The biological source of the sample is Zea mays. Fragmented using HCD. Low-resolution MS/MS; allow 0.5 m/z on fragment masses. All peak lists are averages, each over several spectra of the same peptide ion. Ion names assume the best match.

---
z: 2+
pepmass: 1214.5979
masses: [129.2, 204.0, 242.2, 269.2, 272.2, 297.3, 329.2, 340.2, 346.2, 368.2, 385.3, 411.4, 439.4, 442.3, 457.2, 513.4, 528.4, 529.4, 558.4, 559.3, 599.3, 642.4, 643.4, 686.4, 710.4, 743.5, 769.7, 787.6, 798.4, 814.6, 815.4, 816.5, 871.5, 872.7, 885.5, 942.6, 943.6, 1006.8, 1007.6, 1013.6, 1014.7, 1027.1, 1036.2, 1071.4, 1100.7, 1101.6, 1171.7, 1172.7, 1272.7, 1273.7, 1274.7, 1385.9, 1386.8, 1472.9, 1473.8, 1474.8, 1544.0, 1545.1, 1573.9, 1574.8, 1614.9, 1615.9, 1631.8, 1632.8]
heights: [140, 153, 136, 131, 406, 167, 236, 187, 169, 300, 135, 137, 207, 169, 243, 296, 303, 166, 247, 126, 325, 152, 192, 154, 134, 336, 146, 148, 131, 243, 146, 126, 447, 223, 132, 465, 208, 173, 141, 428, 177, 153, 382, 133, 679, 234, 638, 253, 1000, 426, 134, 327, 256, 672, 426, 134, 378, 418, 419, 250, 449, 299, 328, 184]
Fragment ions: 1272.7: y14 | 1100.7: y12 | 1472.9: y16 | 1171.7: y13 | 942.6: y10 | 1614.9: y18 | 871.5: y9 | 1013.6: y11 | 1473.8: y16 iso1 | 1273.7: y14 iso1 | 1545.1: y17 iso1 | 272.2: y2 | 1036.2: y22++ | 1544.0: y17 | 743.5: y7 | 1385.9: y15 | 368.2: y3-NH3 | 1615.9: y18 iso1 | 513.4: y5 | 1386.8: y15 iso1 | 1172.7: y13 iso1 | 814.6: y8 | 1101.6: y12 iso1 | 872.7: y9 iso1 | 943.6: y10 iso1 | 340.2: b5-H2O | 1014.7: y11 iso1 | 442.3: y4 | 686.4: b8 | 1027.1: y22-H2O++ | 642.4: y6 | 385.3: y3 | 885.5: b10 | 269.2: b4-H2O
Putative peptide: ASAGAPAC[Carbamidomethyl]QAASLTASAAGATEAGLPR [99%]
Modified residues: carbamidomethylation on C8
Elemental formula: C99H166N32O37S
Monoisotopic mass: 2427.1812 Da
Explained intensity: 67%
Bonds covered: 19 of 26